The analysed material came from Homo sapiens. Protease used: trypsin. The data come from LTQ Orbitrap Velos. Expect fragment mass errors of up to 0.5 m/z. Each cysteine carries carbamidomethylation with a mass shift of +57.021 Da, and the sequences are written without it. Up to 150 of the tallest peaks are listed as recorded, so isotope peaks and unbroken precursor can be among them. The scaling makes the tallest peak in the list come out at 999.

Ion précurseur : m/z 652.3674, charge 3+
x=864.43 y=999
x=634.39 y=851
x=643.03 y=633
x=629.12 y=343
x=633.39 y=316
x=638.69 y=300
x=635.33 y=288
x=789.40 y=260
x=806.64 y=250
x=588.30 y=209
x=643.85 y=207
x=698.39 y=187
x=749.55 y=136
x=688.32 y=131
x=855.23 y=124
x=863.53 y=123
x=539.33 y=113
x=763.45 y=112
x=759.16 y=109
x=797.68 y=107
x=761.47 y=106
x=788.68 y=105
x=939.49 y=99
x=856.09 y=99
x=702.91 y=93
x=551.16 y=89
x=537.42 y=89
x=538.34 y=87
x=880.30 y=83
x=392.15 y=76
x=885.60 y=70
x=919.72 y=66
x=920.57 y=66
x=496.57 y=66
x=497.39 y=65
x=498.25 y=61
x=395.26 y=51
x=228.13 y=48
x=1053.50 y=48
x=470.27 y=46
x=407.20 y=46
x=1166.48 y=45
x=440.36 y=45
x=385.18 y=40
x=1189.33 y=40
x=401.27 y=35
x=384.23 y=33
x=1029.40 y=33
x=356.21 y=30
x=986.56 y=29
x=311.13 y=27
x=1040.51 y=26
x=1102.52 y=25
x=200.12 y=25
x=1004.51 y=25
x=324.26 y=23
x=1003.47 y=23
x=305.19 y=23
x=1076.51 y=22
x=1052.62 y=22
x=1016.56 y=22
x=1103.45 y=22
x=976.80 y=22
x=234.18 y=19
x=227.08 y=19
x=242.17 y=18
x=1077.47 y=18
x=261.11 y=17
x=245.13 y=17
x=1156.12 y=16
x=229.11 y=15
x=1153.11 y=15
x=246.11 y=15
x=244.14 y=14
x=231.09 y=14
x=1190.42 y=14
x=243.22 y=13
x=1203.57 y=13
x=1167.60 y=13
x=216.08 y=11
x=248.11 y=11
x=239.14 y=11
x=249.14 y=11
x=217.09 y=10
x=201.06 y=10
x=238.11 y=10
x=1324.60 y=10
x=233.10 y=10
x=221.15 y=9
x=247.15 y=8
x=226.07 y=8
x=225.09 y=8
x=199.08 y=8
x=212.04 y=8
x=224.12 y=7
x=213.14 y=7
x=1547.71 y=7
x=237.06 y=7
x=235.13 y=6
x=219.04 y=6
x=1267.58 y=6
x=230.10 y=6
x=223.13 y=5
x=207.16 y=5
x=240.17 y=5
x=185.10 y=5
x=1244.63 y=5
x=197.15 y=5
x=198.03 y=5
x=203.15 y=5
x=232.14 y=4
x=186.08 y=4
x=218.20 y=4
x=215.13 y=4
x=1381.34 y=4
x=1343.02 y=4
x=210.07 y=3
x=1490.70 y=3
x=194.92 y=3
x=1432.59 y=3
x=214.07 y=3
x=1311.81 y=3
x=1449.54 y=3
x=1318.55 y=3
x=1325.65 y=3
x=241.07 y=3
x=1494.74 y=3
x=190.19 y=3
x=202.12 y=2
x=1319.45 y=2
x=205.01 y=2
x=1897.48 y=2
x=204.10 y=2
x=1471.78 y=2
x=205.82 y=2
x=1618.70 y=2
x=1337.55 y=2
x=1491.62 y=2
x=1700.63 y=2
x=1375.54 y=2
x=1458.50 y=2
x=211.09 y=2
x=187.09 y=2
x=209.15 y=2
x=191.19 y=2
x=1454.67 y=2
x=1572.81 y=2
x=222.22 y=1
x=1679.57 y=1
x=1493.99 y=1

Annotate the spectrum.
y6 688.32, y7 789.40, y7^2 395.26, y9 1016.56, y11^2 629.12, y12^2 702.91, y13^2 759.16, y15^2 864.43, b2 228.13, b5 551.16, b6 698.39, b8 939.49, b8^2 470.27, b9 1053.50, b10 1166.48, b11^2 634.39, a2 200.12, b10 M+1 1167.60

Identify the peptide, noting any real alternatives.
NIPLLFLQNITGFM(+15.99)VGR(+6.02) (confidence 99%)

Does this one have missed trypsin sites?
No.

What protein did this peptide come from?
Methylcrotonoyl-CoA carboxylase beta chain, mitochondrial (MCCC2, Q9HCC0), residues 395 to 411.

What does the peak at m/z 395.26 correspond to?
That's y7^2 at m/z 395.26, in other words the last 7 residues (TGFMVGR), charge 2+.